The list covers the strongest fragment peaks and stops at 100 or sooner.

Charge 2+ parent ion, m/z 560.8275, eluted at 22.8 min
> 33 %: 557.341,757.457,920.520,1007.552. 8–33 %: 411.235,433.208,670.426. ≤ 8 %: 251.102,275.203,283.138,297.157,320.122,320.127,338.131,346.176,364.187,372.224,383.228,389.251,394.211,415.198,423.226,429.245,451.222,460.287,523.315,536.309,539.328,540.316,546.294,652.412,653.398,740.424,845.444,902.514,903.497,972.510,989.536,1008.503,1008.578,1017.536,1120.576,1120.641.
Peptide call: ISYSIPANKK [0.99]
Formula: C51H85N13O15
Precursor error: +10.4 ppm
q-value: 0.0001
Assigned peaks:
m/z 389.251: y3+
m/z 460.287: y4+
m/z 557.341: y5+
m/z 670.426: y6+
m/z 757.457: y7+
m/z 920.520: y8+
m/z 1007.552: y9+
m/z 364.187: b3+
m/z 451.222: b4+
m/z 372.224: y3-NH3+
m/z 540.316: y5-NH3+
m/z 653.398: y6-NH3+
m/z 740.424: y7-NH3+
m/z 902.514: y8-H2O+
m/z 903.497: y8-NH3+
m/z 989.536: y9-H2O+
m/z 346.176: b3-H2O+
m/z 433.208: b4-H2O+
m/z 546.294: b5-H2O+
m/z 423.226: a4+
m/z 1120.641: parent+
m/z 251.102: SY internal
m/z 283.138: PAN internal
m/z 411.235: PANK internal

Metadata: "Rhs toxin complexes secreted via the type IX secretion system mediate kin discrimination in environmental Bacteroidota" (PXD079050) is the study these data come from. The biological material was derived from Chryseobacterium nematophagum. Experimental condition: material: culture supernatant (secreted proteins); genotype: wild type; time: overnight culture; extract: TCA precipitation. Protein digestion was performed with trypsin. Instrument: timsTOF HT.